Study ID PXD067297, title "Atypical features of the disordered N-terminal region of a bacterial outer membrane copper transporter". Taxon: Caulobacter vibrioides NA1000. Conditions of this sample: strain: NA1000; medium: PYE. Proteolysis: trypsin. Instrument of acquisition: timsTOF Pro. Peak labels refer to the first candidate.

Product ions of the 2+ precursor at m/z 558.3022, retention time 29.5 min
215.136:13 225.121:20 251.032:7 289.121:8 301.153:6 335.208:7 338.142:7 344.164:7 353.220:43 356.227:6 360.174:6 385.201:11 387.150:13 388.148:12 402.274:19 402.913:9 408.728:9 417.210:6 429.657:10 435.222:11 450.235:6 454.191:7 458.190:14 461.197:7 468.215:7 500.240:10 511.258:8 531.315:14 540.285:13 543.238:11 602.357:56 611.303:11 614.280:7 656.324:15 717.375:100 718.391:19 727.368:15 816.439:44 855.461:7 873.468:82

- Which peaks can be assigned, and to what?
  215.136 (a2), 225.121 (b2-18), 387.150 (internal-DAEA), 402.274 (y4), 408.728 (y8^2), 531.315 (y5), 602.357 (y6), 717.375 (y7), 816.439 (y8), 855.461 (y9-18), 873.468 (y9)

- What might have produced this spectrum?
  ELGVDAEAIAK
Estimated probability: 99%